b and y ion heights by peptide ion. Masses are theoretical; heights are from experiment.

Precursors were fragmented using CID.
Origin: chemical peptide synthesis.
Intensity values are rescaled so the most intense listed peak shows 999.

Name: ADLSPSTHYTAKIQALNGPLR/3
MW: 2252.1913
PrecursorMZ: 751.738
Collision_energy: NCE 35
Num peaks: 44
288.203 9 y2
300.155 16 b3
335.206 16 y6 2+
385.256 18 y3
387.187 37 b4
405.193 2 b8 2+
442.277 93 y4
484.240 9 b5
491.296 27 y9 2+
537.249 2 b10 2+
555.343 44 y10 2+
556.320 108 y5
590.862 101 y11 2+
636.815 62 b12 2+
641.385 74 y12 2+
669.404 103 y6
672.320 16 b7
693.357 105 b13 2+
722.917 65 y13 2+
740.441 282 y7
791.447 96 y14 2+
792.904 57 b15 2+
809.379 25 b8
841.970 57 y15 2+
849.446 57 b16 2+
868.500 197 y8
885.487 31 y16 2+
906.468 48 b17 2+
934.013 999 y17 2+
934.979 163 b18 2+
972.442 27 b9
977.529 302 y18 2+
981.584 102 y9
983.505 29 b19 2+
1034.071 77 y19 2+
1073.490 39 b10
1091.584 8 y20 2+
1109.679 13 y10
1144.527 39 b11
1180.716 8 y11
1272.622 24 b12
1281.764 9 y12
1385.706 2 b13
1444.827 6 y13

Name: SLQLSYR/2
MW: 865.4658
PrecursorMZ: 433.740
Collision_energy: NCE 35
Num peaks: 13
175.119 33 y1
201.123 379 b2
329.182 303 b3
333.682 732 y5 2+
338.182 110 y2
390.224 13 y6 2+
425.214 696 y3
442.266 63 b4
529.298 77 b5
538.298 663 y4
666.357 999 y5
692.361 14 b6
779.441 2 y6

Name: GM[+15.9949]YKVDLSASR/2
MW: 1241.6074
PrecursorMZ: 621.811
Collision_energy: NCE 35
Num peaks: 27
175.119 5 y1
205.064 62 b2
262.151 25 y2
267.156 1 y5 2+
298.149 7 b5 2+
333.188 49 y3
368.127 136 b3
374.203 6 y7 2+
412.205 6 b7 2+
420.220 162 y4
438.251 138 y8 2+
491.239 23 b9 2+
496.222 73 b4
519.783 391 y9 2+
533.304 644 y5
593.300 89 y10 2+
595.291 186 b5
648.331 801 y6
710.318 312 b6
747.400 999 y7
823.402 59 b7
875.495 308 y8
910.434 32 b8
981.471 38 b9
1038.558 196 y9
1068.503 35 b10
1185.593 1 y10

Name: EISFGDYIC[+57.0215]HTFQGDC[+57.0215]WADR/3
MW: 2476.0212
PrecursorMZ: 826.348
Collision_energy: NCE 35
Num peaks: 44
243.134 9 b2
274.135 1 y4 2+
290.146 14 y2
330.166 7 b3
354.150 15 y5 2+
361.183 38 y3
440.174 17 y7 2+
477.234 6 b4
504.204 52 y8 2+
534.256 7 b5
547.262 65 y4
577.738 29 y9 2+
611.763 1 b10 2+
628.262 9 y10 2+
649.283 29 b6
662.287 14 b11 2+
696.791 83 y11 2+
707.293 165 y5
735.822 34 b12 2+
776.806 319 y12 2+
799.851 90 b13 2+
812.346 11 b7
822.320 1 y6
833.348 36 y13 2+
879.341 329 y7
885.875 36 b15 2+
925.430 13 b8
965.890 16 b16 2+
972.394 105 y15 2+
1007.400 165 y8
1058.930 12 b17 2+
1085.461 22 b9
1117.955 999 y18 2+
1151.962 16 b19 2+
1154.468 34 y9
1222.520 2 b10
1255.516 21 y10
1323.567 5 b11
1392.575 7 y11
1470.636 8 b12
1552.606 2 y12
1655.716 2 b14
1770.743 1 b15
1828.753 1 y14

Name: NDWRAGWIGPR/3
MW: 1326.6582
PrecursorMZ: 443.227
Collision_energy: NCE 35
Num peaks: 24
165.100 11 y3 2+
175.119 116 y1
221.642 105 y4 2+
230.077 184 b2
272.172 270 y2
286.632 11 b4 2+
314.682 82 y5 2+
322.151 75 b5 2+
329.193 897 y3
350.662 37 b6 2+
378.711 53 y7 2+
416.156 223 b3
456.762 181 y8 2+
500.243 370 b8 2+
549.801 999 y9 2+
572.258 21 b4
577.281 33 b10 2+
607.315 312 y10 2+
628.357 71 y5
643.295 24 b5
685.378 39 y6
700.316 58 b6
756.415 31 y7
886.395 94 b7

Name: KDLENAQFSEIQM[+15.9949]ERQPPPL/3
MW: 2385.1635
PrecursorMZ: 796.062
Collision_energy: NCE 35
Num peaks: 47
229.155 15 y2
243.632 2 b4 2+
244.129 2 b2
326.207 52 y3
336.172 3 b6 2+
354.214 6 y6 2+
357.213 5 b3
400.201 2 b7 2+
423.260 200 y4
473.735 2 b8 2+
486.256 9 b4
492.253 3 y8 2+
517.251 6 b9 2+
551.319 20 y5
556.282 8 y9 2+
581.772 12 b10 2+
600.299 7 b5
612.824 9 y10 2+
638.314 26 b11 2+
671.336 10 b6
677.345 13 y11 2+
707.420 35 y6
720.861 47 y12 2+
775.861 34 b13 2+
799.394 5 b7
836.462 21 y7
840.383 7 b14 2+
858.425 11 y14 2+
918.433 95 b15 2+
946.463 9 b8
950.965 13 y16 2+
982.463 999 b16 2+
983.498 206 y8
1015.486 11 y17 2+
1030.989 214 b17 2+
1072.028 13 y18 2+
1079.515 61 b18 2+
1111.556 6 y9
1128.042 32 b19 2+
1129.542 45 y19 2+
1162.537 13 b10
1224.641 3 y10
1275.622 7 b11
1353.683 1 y11
1403.680 2 b12
1440.715 1 y12
1679.758 1 b14

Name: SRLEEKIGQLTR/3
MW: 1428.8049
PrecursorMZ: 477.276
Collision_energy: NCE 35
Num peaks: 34
138.587 1 y2 2+
175.119 38 y1
179.116 1 b3 2+
195.129 4 y3 2+
244.140 43 b2
259.158 15 y4 2+
276.167 47 y2
308.158 2 b5 2+
344.211 66 y6 2+
357.224 27 b3
372.206 30 b6 2+
389.251 144 y3
408.259 70 y7 2+
428.748 316 b7 2+
457.259 92 b8 2+
472.780 3 y8 2+
486.267 203 b4
517.309 148 y4
521.288 14 b9 2+
537.301 11 y9 2+
574.331 999 y5
577.830 9 b10 2+
593.843 59 y10 2+
615.310 269 b5
628.354 21 b11 2+
671.894 1 y11 2+
687.415 249 y6
743.405 308 b6
815.510 5 y7
856.489 7 b7
913.510 2 b8
944.552 1 y8
1041.569 1 b9
1154.653 1 b10

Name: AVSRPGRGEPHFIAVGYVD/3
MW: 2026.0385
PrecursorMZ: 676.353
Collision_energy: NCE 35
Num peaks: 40
233.113 36 y2
256.153 1 b5 2+
258.145 1 b3
284.664 2 b6 2+
362.714 5 b7 2+
391.225 7 b8 2+
396.177 5 y3
414.246 2 b4
453.198 14 y4
455.746 36 b9 2+
504.273 4 b10 2+
510.761 2 y9 2+
511.299 2 b5
552.266 22 y5
559.287 4 y10 2+
568.320 7 b6
572.802 14 b11 2+
623.304 114 y6
623.809 17 y11 2+
646.336 29 b12 2+
652.320 13 y12 2+
702.878 82 b13 2+
724.421 4 b7
736.388 9 y7
738.397 123 b14 2+
781.443 4 b8
787.931 234 b15 2+
807.407 14 y15 2+
816.442 365 b16 2+
883.456 16 y8
885.458 7 y16 2+
897.974 999 b17 2+
910.485 9 b9
928.974 11 y17 2+
947.508 57 b18 2+
978.508 1 y18 2+
1020.515 1 y9
1117.568 10 y10
1246.610 1 y11
1303.632 1 y12

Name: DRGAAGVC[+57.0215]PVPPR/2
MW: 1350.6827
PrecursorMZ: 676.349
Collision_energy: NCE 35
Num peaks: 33
272.135 19 b2
272.172 19 y2
314.164 3 b7 2+
329.157 6 b3
363.192 2 y6 2+
369.224 55 y3
394.179 1 b8 2+
400.194 5 b4
441.237 1 y8 2+
442.706 3 b9 2+
468.293 4 y4
471.231 5 b5
492.240 4 b10 2+
512.274 29 y10 2+
528.253 5 b6
540.766 3 b11 2+
540.785 3 y11 2+
565.346 39 y5
589.293 6 b12 2+
618.835 999 y12 2+
627.321 16 b7
725.376 40 y6
787.352 18 b8
824.445 9 y7
881.466 39 y8
884.404 5 b9
952.503 26 y9
983.473 111 b10
1023.540 16 y10
1080.526 85 b11
1080.562 85 y11
1177.578 12 b12
1236.663 1 y12